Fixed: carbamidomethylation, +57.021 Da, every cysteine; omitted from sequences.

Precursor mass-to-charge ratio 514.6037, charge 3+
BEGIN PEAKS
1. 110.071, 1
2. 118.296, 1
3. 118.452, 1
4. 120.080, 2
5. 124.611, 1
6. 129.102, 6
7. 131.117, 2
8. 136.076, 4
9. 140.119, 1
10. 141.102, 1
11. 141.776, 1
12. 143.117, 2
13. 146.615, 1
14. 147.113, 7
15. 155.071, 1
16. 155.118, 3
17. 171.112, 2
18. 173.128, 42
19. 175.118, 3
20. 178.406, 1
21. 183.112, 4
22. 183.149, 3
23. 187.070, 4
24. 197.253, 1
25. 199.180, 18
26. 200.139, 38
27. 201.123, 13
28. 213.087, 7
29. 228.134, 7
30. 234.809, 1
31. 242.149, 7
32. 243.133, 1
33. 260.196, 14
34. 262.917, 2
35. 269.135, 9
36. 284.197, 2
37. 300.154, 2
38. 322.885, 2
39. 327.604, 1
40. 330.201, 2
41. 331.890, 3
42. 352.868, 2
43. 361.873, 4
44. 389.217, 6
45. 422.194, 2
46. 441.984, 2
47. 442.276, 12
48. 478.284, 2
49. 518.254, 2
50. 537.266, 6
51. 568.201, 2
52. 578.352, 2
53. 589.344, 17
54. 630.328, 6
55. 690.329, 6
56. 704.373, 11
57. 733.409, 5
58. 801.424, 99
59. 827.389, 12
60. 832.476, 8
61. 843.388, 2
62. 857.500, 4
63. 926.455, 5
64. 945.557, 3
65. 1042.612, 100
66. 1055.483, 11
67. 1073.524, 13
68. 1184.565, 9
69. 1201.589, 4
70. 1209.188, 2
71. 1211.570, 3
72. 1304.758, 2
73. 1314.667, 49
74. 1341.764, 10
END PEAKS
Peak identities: imm(H) = 110.071, imm(F) = 120.080, y1-H2O = 129.102, y1 = 147.113, a2 = 200.139, b2 = 228.134, y2 = 260.196, internal IQF = 389.217, y9++ = 537.266, y6 = 690.329, y7 = 827.389, y8 = 926.455, y9 = 1073.524, y10-NH3 = 1184.565, y10 = 1201.589, y11 = 1314.667
Proposed peptide: NIIQFVHGEEDLK (99%)
Modifications: none
Share of listed intensity explained: 28%
Bonds covered: 8 of 12
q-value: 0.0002
Protein's organism: Homo sapiens
Observed mass: 1540.789 Da
Order not shown by the fragments: N1-I2, G8-D11

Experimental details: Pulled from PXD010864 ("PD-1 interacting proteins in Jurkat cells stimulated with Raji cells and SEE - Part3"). Biological source: Homo sapiens. Affinity purification-mass spectrometry of Twin-Strep-tagged PD-1 expressed in Jurkat T cells to define the PD-1 interactome after contact with Raji B cells, with or without PD-L1 and the superantigen SEE. Cells were lysed before or 2 and 5 min after contact, with untagged PD-1 Jurkat cells as specificity controls, in three biological replicates. The runs here are peak lists from data-dependent runs used for spectral library building. The protease here was trypsin. Spectra were acquired on Orbitrap Fusion Lumos. Peaks come from MaxQuant's processed lists, in which most multiply charged fragments are given as 1+.